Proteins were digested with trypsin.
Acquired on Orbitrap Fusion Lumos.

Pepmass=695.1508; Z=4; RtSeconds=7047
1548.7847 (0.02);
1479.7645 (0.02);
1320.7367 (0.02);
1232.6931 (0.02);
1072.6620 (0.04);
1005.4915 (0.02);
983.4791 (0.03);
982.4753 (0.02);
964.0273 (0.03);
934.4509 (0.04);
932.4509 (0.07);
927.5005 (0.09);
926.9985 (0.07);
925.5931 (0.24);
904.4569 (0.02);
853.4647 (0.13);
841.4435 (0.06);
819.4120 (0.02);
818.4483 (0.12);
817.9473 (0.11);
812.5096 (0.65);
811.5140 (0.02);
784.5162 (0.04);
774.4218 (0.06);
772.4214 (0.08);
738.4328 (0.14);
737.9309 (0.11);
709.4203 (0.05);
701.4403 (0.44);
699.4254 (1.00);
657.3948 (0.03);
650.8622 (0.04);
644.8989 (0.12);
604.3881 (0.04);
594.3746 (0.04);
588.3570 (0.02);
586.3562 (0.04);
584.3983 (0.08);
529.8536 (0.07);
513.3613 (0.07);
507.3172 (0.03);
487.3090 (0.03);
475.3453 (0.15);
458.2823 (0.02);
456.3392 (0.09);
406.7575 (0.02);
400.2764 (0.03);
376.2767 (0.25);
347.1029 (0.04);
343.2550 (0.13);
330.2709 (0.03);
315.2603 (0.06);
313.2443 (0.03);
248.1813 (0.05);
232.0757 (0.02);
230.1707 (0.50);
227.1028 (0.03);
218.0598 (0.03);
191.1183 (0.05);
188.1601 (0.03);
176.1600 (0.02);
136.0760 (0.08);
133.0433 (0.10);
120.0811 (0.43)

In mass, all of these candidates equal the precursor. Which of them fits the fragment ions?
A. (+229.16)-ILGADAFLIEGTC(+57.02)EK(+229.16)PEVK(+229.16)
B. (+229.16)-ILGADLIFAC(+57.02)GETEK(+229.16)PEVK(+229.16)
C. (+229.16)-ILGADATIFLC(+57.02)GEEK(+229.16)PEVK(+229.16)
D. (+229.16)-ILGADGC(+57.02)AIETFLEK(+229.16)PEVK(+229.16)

It is B, (+229.16)-ILGADLIFAC(+57.02)GETEK(+229.16)PEVK(+229.16). The matched b and y ions number 12 for A, 20 for B, 11 for C and 11 for D.

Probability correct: 0.99
Fragment annotation:
* 120.08 = Imm-F
* 133.04 = Imm-C(cam)
* 218.06 = internal C(+57.02)G
* 227.10 = internal PE
* 230.17 = whole tag
* 232.08 = internal AC(+57.02)
* 315.26 = a1
* 343.26 = b1
* 347.10 = internal C(+57.02)GE
* 376.28 = y1
* 456.34 = b2
* 475.35 = y2
* 487.31 = internal EK(+229.16)
* 513.36 = b3
* 529.85 = y5++
* 584.40 = b4
* 588.36 = internal TEK(+229.16)
* 594.37 = y6++
* 604.39 = y3
* 644.90 = y7++
* 699.43 = b5
* 701.44 = y4
* 709.42 = y8++
* 737.93 = y9++
* 738.43 = y9++ M+1
* 784.52 = a6
* 812.51 = b6
* 817.95 = y10++
* 818.45 = y10++ M+1
* 853.46 = y11++
* 925.59 = b7
* 927.00 = y12++
* 927.50 = y12++ M+1
* 1072.66 = b8